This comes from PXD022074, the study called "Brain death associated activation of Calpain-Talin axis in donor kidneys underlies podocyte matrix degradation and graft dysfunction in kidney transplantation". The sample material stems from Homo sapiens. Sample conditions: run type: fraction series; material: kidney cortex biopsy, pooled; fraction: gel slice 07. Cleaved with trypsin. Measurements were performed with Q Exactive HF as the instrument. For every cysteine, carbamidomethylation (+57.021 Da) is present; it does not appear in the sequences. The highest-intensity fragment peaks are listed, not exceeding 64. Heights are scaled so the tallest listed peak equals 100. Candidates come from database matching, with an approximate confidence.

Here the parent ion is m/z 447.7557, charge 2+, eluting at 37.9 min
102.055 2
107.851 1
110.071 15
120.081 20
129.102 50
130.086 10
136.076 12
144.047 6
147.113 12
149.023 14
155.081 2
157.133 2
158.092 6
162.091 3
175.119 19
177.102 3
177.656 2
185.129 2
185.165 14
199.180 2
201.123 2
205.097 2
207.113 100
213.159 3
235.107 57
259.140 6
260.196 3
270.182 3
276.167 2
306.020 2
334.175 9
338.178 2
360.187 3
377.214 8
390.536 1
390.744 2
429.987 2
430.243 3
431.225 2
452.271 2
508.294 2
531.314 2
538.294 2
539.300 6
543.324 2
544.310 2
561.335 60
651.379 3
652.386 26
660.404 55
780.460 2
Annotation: 120.081 immonium F, 157.133 int. IA-CO, 158.092 y1-NH3+, 175.119 y1+, 185.129 int. IA, 185.165 int. VI-CO, 207.113 a2+, 213.159 int. VI, 235.107 b2+, 259.140 y2-NH3+, 276.167 y2+, 334.175 b3+, 360.187 y3-NH3+, 377.214 y3+, 430.243 y4-H2O+, 431.225 y4-NH3+, 543.324 y5-H2O+, 544.310 y5-NH3+, 561.335 y5+, 660.404 y6+
Top hit: SFVIATTR
Chance of being right: 99%
Runners-up: none close
Chemical formula: C40H67N11O12
Calculated mass: 893.4971 Da
Protein match: Vacuolar protein sorting-associated protein 18 homolog (VPS18, Q9P253)
Organism: Homo sapiens
Neutral mass: 893.497 Da
Order taken from the database: S1-F2, I4-A5